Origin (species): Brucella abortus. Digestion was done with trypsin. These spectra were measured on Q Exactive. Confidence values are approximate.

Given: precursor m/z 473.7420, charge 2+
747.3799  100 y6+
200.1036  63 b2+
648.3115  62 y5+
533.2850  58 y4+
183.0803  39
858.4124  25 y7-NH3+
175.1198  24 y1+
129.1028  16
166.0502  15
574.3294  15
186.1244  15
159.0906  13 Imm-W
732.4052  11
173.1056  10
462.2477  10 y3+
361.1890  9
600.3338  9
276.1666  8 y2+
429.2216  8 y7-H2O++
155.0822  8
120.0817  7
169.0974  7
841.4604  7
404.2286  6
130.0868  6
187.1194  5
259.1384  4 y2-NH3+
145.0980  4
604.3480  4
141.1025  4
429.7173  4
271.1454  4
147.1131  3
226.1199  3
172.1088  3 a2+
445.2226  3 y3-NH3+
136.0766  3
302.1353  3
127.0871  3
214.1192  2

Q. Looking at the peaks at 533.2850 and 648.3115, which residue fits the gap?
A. Subtraction gives 115.0265, which matches the residue mass of aspartate (D) (115.0269).

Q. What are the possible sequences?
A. AQVDAWTR, 0.99

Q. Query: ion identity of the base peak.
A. Peak m/z 747.3799 -> y6+: the last 6 residues (VDAWTR), charge 1+.

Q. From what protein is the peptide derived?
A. Probable GTP-binding protein EngB (engB, Q576T9), residues 130 to 137.

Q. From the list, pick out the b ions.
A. b2.